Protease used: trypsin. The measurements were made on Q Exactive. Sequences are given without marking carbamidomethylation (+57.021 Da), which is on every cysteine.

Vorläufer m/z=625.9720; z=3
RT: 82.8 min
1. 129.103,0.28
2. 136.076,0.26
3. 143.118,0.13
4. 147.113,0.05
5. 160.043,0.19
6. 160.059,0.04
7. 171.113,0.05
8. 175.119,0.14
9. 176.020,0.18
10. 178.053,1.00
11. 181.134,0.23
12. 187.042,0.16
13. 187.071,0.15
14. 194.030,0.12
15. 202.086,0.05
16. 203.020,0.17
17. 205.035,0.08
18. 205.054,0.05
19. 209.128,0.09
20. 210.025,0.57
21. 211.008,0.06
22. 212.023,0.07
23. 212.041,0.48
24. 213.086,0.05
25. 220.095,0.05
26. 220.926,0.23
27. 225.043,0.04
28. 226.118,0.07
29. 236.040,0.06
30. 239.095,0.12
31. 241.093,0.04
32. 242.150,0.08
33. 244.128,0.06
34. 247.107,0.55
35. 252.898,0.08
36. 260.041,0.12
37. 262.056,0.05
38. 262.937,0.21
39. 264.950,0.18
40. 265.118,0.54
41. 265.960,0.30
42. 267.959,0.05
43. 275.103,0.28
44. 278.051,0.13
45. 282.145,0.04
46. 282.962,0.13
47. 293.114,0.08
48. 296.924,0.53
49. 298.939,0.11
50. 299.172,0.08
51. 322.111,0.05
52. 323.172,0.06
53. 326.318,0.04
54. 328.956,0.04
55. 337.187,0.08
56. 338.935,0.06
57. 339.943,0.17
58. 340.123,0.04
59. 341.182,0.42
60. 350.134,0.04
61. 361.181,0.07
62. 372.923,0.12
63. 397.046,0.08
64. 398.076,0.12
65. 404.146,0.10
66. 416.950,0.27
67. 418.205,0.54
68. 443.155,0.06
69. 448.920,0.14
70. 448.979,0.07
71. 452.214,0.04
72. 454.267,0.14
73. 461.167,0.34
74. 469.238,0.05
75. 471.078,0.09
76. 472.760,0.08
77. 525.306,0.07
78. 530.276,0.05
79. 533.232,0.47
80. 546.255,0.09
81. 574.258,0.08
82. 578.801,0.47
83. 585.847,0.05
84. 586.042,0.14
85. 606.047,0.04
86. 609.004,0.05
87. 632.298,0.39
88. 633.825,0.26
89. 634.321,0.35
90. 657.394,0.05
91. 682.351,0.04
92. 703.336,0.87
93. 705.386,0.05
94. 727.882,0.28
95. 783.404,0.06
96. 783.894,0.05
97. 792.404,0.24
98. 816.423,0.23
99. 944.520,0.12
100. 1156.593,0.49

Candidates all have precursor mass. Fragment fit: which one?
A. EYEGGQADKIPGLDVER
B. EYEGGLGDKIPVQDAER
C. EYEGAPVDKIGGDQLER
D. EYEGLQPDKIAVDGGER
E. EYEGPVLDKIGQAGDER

D, EYEGLQPDKIAVDGGER. Count of matched b and y ions: 5 for A, 4 for B, 5 for C, 15 for D and 4 for E.

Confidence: very high, 99%
Fragment assignments:
immonium Y: 136.076
y(1)+: 175.119
a(2)+: 265.118
b(2)-H2O+: 275.103
b(2)+: 293.114
int GLQ: 299.172
int PDK: 341.182
int YEG: 350.134
y(3)+: 361.181
b(3)-H2O+: 404.146
y(4)+: 418.205
int PDKI: 454.267
b(4)-H2O+: 461.167
int QPDK: 469.238
y(9)++: 472.760
int PDKIA: 525.306
y(10)++: 530.276
y(5)+: 533.232
b(5)-H2O+: 574.258
y(11)++: 578.801
y(6)+: 632.298
y(12)-H2O++: 633.825
y(12)-NH3++: 634.321
y(7)+: 703.336
y(14)++: 727.882
y(15)-H2O++: 783.404
y(15)-NH3++: 783.894
y(15)++: 792.404
y(8)+: 816.423
y(9)+: 944.520
y(11)+: 1156.593